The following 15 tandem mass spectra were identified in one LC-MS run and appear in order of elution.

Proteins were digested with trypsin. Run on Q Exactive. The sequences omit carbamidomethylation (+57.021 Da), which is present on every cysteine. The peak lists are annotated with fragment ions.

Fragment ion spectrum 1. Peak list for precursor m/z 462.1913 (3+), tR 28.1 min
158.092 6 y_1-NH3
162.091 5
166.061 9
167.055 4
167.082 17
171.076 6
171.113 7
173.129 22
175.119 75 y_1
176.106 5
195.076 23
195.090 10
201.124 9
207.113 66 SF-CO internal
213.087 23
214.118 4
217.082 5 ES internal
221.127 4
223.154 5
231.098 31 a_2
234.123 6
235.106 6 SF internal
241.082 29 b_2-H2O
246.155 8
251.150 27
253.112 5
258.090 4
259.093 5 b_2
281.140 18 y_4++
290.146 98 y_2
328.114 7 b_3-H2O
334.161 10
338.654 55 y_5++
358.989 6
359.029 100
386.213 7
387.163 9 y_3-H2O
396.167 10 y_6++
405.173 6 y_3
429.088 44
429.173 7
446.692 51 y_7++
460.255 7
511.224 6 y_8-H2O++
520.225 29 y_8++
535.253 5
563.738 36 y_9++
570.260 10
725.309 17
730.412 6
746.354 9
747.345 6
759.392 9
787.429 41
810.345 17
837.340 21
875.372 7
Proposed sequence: EESFTDDRDDR
How sure: high
Monoisotopic mass: 1383.5539 Da | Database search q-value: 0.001

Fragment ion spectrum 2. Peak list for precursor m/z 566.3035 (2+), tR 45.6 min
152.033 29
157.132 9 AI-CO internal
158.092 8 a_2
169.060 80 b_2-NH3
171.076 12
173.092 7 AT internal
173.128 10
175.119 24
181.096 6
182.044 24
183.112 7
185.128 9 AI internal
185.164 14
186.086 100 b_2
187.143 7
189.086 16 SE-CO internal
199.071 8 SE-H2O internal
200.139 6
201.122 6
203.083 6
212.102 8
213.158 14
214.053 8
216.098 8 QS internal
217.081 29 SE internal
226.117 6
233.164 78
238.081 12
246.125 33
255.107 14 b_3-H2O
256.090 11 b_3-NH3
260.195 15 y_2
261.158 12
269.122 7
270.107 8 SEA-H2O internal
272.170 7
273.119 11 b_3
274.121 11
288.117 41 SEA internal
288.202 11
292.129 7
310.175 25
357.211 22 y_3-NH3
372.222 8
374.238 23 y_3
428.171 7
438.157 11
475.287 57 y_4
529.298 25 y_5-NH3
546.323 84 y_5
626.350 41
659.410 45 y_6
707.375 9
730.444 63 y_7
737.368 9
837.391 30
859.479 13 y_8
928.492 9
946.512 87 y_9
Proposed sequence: GQSEAIATNLK
How sure: high
Monoisotopic mass: 1130.5932 Da | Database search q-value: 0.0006

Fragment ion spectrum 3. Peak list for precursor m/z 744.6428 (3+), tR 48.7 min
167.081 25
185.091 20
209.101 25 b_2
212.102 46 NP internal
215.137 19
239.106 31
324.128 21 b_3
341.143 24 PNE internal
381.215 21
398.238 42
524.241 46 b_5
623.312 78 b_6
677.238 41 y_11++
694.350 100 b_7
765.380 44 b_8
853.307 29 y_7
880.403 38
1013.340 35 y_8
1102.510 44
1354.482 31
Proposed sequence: AHDSLVAANPNECDNCGEMK
How sure: fairly high
Monoisotopic mass: 2230.9042 Da | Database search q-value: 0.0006

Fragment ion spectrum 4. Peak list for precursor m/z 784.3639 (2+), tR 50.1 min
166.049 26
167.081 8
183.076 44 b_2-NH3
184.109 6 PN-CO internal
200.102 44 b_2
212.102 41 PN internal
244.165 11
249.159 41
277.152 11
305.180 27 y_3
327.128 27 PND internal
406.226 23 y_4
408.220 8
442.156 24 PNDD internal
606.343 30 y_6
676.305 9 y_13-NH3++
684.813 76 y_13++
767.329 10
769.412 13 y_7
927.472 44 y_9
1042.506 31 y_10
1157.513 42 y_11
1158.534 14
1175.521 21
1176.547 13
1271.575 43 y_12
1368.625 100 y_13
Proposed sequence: AQPNDDGTYSLTGTK
How sure: high
Monoisotopic mass: 1566.7162 Da | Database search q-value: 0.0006

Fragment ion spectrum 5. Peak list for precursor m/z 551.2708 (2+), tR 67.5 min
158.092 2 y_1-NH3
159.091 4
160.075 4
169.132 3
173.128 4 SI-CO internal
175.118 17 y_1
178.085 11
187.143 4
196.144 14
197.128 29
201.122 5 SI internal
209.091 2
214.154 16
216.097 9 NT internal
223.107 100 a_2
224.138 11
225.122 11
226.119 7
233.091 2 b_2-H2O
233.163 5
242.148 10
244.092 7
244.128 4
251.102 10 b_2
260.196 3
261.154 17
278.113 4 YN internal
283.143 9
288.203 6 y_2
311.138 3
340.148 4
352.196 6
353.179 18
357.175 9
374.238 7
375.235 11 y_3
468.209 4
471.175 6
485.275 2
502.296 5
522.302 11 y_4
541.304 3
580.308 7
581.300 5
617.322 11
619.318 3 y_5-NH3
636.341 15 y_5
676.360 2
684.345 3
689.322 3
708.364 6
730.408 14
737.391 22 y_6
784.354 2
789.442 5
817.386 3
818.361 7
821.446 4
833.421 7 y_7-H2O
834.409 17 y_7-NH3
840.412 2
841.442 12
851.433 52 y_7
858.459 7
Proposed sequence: SYNTNFSIR
How sure: high
Monoisotopic mass: 1100.5251 Da | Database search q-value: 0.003

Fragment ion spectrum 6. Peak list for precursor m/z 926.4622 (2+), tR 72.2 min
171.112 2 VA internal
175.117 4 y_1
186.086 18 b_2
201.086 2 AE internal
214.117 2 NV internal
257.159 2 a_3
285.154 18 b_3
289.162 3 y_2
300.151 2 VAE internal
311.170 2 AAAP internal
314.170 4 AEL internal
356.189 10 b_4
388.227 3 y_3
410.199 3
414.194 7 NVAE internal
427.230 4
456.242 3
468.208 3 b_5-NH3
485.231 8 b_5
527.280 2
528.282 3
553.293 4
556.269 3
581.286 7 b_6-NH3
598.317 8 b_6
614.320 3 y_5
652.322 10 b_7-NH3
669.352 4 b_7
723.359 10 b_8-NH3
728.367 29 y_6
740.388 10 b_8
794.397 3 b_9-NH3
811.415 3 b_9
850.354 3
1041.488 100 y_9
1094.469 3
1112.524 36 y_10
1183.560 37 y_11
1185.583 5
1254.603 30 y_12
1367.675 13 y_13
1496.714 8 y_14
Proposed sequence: ANVAELAAAPTDNPEVNR
How sure: high
Monoisotopic mass: 1850.9123 Da | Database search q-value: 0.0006

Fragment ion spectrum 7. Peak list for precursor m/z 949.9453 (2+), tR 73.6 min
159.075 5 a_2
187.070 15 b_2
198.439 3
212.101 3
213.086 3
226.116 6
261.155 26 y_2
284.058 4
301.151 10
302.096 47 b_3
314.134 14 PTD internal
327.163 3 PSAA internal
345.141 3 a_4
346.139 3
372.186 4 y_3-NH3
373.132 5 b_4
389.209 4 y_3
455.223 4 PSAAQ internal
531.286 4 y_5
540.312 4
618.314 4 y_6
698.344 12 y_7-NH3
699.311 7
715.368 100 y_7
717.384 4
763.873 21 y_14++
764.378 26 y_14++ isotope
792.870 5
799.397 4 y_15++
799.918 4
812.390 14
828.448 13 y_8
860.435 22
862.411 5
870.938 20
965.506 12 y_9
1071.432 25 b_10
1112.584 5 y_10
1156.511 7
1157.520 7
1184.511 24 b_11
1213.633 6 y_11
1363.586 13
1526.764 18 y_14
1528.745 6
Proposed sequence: GEDAPTDTFHIPSAAQNK
How sure: high
Monoisotopic mass: 1897.8806 Da | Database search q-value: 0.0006

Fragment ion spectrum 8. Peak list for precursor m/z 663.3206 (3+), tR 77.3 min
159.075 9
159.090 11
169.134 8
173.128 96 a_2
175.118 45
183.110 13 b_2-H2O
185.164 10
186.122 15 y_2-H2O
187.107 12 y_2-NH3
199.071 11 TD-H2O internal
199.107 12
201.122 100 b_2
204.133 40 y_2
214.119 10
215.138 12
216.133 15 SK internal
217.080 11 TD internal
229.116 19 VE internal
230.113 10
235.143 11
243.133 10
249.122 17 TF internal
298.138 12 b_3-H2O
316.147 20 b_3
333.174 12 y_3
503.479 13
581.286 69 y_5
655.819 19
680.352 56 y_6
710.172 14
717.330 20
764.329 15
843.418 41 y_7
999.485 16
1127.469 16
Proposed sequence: VTDVESKDDGVYVTFEGK
How sure: fairly high
Monoisotopic mass: 1986.9422 Da | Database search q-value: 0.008

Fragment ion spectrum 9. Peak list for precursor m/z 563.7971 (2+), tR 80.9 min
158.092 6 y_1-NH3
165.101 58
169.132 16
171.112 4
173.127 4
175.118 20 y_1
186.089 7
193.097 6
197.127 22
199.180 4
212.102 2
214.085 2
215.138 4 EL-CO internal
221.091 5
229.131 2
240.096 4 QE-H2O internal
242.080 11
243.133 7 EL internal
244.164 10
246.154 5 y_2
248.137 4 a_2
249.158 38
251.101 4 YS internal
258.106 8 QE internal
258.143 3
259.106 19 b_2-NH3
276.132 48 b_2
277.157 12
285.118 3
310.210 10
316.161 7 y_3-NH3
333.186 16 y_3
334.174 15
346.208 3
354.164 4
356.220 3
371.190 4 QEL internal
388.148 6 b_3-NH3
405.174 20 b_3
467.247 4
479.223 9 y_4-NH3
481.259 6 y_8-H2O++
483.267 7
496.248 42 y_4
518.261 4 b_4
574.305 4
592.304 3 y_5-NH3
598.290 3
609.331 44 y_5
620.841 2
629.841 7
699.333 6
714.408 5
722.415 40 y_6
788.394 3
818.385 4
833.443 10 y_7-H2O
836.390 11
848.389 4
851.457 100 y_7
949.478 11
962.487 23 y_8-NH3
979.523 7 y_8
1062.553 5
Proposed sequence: FQELLYSAR
How sure: high
Monoisotopic mass: 1125.5819 Da | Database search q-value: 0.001

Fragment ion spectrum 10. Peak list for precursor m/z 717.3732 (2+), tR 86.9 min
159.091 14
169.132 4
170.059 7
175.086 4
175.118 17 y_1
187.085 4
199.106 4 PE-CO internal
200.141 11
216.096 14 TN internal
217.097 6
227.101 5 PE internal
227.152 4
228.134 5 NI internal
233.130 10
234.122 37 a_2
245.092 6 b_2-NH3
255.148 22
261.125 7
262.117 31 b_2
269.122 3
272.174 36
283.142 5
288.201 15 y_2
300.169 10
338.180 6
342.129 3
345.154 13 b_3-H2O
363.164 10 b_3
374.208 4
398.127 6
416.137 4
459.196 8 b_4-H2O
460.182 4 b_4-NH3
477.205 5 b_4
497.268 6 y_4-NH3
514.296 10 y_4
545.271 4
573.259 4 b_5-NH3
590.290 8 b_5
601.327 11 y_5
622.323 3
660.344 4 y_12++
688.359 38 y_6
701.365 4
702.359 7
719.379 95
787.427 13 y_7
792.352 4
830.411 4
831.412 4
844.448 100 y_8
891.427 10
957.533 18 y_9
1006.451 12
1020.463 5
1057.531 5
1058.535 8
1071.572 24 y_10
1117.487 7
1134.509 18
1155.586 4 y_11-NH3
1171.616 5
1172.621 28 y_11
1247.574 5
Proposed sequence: NFTNIGVSSPELR
How sure: high
Monoisotopic mass: 1432.7310 Da | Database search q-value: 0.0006

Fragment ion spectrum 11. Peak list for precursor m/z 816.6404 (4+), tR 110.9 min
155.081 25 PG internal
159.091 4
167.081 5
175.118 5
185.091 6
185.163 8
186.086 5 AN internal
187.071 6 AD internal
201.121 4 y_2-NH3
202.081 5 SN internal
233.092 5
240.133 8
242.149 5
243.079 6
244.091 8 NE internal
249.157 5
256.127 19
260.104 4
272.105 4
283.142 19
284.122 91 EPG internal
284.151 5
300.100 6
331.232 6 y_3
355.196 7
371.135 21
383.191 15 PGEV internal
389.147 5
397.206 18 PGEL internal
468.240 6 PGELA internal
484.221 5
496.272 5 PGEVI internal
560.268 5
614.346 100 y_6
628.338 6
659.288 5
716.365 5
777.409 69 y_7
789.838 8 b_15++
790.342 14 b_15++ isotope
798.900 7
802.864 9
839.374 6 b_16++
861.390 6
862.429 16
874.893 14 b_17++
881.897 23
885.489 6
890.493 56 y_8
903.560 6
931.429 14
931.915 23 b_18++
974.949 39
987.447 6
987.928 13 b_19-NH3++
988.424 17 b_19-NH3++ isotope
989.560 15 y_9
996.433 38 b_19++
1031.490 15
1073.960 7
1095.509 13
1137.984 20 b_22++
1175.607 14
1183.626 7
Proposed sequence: AGSSNSADFKDHVFDVANEPGEVIYPGELAK
How sure: fairly high
Monoisotopic mass: 3262.5419 Da | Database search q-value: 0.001

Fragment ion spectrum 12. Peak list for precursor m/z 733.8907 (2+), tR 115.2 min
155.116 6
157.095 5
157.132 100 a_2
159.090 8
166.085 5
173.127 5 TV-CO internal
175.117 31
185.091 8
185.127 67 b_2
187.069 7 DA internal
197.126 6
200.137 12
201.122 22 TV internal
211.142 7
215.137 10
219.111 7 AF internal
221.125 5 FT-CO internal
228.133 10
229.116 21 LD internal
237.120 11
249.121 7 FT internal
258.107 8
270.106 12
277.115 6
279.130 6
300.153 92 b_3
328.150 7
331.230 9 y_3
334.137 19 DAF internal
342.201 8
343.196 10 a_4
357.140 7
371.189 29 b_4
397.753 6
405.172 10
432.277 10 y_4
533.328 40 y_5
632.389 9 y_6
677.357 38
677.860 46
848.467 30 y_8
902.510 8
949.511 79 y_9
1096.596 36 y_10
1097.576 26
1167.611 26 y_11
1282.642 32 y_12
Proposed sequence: ALDAFTDTVTTALK
How sure: high
Monoisotopic mass: 1465.7664 Da | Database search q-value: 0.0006

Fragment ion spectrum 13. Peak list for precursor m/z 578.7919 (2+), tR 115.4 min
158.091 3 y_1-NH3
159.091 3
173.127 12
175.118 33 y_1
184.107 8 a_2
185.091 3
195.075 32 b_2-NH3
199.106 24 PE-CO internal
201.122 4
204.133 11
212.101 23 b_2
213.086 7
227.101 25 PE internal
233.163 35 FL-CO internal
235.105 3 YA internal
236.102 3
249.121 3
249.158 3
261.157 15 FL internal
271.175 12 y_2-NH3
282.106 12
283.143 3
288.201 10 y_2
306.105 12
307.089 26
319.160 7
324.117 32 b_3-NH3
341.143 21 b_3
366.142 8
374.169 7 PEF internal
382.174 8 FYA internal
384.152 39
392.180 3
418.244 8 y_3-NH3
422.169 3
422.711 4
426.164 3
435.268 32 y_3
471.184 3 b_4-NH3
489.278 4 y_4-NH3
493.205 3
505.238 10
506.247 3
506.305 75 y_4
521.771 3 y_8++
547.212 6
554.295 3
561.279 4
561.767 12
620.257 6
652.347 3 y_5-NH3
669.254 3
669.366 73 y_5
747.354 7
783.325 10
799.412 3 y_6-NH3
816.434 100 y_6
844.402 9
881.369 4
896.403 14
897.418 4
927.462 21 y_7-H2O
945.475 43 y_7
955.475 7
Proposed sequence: NPEFYAFLR
How sure: high
Monoisotopic mass: 1155.5713 Da | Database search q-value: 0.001

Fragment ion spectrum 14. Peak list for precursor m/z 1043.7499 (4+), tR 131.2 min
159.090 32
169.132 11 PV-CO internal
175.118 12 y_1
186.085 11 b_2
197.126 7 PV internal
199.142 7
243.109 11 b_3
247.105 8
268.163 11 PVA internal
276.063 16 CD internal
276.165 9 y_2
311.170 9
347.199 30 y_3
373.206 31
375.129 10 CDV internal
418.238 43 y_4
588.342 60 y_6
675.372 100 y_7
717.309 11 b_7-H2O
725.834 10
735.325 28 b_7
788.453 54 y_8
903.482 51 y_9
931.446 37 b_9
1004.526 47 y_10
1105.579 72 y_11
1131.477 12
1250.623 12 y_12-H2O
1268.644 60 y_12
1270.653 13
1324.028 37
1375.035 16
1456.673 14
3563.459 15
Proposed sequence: ANGISYEPVPVATNAEGQQQYLAGACDVYTTDISGLAATR
How sure: fairly high
Monoisotopic mass: 4170.9804 Da | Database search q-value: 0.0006

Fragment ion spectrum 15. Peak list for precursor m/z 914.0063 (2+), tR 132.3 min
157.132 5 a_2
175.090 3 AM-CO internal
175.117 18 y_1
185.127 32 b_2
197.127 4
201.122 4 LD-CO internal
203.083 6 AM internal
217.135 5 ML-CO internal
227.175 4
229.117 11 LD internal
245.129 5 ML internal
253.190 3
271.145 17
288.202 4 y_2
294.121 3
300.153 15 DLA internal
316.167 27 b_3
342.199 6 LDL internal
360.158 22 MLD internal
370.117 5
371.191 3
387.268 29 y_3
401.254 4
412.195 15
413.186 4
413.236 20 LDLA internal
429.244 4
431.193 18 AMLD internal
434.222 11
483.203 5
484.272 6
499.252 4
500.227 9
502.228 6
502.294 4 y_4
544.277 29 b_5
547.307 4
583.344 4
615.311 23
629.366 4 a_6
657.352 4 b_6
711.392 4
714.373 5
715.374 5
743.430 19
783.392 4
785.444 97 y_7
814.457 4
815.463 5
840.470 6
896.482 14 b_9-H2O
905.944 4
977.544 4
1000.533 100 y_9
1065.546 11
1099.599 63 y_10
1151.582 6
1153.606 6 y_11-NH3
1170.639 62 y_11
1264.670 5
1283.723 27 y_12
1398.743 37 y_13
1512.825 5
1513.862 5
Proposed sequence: IAMLDLAVSQPSVDVLR
How sure: high
Monoisotopic mass: 1825.9972 Da | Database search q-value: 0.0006